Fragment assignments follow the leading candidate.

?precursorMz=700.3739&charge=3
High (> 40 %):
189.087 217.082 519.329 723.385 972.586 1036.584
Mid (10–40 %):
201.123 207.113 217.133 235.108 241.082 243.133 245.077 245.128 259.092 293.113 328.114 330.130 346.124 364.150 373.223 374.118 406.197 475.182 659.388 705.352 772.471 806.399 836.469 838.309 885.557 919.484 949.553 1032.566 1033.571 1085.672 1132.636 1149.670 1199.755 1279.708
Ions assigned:
ion	m/z
y6	705.352
y7	806.399
y8	919.484
y9	1032.566
y9 isotope	1033.571
Best match: GLTSVTDFFVIITADSERK (prob. 60%); alternatively something unlisted (prob. 40%)
Likely co-fragmented peptide: TDEEAYELLSLLGM[+15.9949]PFKK (3+), giving b2 217.082, b3 346.124, y4 519.329, y6 723.385, y7 836.469, b7 838.309, y8 949.553, y9 1036.584, y10 1149.670

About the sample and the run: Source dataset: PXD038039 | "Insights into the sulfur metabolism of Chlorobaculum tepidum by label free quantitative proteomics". Species sampled: Chlorobaculum tepidum TLS. Sample details: material: whole cell lysate; time: 20 hours post incubation. Protease: trypsin. Fragmentation used: HCD.